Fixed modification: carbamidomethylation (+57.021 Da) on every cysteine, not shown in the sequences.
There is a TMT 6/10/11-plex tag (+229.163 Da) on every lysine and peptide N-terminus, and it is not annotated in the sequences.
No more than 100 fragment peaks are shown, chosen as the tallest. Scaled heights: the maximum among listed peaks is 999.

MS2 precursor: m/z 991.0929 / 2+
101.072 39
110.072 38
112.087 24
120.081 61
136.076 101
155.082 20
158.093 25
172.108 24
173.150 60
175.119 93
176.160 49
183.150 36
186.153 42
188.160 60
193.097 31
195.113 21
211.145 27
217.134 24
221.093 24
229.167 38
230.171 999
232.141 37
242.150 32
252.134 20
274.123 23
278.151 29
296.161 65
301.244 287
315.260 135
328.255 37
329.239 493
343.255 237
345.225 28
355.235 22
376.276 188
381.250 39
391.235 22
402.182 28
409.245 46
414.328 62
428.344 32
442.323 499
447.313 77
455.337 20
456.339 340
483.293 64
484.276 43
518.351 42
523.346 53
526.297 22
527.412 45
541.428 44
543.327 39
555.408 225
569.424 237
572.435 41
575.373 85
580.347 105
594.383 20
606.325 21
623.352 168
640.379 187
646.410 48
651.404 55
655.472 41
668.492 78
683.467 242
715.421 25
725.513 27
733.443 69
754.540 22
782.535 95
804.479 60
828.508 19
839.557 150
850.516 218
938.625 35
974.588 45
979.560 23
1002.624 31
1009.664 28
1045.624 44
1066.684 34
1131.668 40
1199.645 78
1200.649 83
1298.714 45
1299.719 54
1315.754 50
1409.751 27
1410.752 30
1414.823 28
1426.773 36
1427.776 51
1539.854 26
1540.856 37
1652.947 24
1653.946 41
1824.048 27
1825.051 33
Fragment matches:
101.072 → imm. Q
112.087 → imm. R-NH3
136.076 → imm. Y
158.093 → y1-NH3
175.119 → y1
183.150 → internal-PL-CO
193.097 → internal-GY-CO
195.113 → internal-PP
211.145 → internal-PL
221.093 → internal-GY
230.171 → whole tag
232.141 → y2
242.150 → internal-IQ
278.151 → internal-PPT-H2O
296.161 → internal-PPT
301.244 → a1
329.239 → b1
345.225 → y3
355.235 → internal-LIQ
409.245 → internal-LPPT
414.328 → a2
442.323 → b2
526.297 → y5-NH3
527.412 → a3
543.327 → y5
555.408 → b3
623.352 → y6-NH3
640.379 → y6
655.472 → a4
683.467 → b4
754.540 → a5
782.535 → b5
839.557 → b6
850.516 → y8
979.560 → y9
1002.624 → b7
1131.668 → b8
1199.645 → y11
1200.649 → y11 M+1
1298.714 → y12
1299.719 → y12 M+1
1409.751 → y13-NH3
1410.752 → y13-NH3 M+1
1426.773 → y13
1427.776 → y13 M+1
1539.854 → y14
1540.856 → y14 M+1
1652.947 → y15
1653.946 → y15 M+1
Assignment: VLIQVGYEPLPPTIGR
Probability: 99%
Molecular formula: C90[13C]4H154N21[15N]O24
Theoretical neutral mass: 1980.1611 Da
Share of listed intensity explained: 62%
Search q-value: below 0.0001
Protein match: Mitochondrial carrier homolog 2 (Mtch2, Q791V5)

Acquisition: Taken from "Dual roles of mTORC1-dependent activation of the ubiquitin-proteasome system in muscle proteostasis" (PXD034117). Source species: Mus musculus. The peptides come from proteins digested with trypsin. Measurements were performed with Q Exactive HF as the instrument.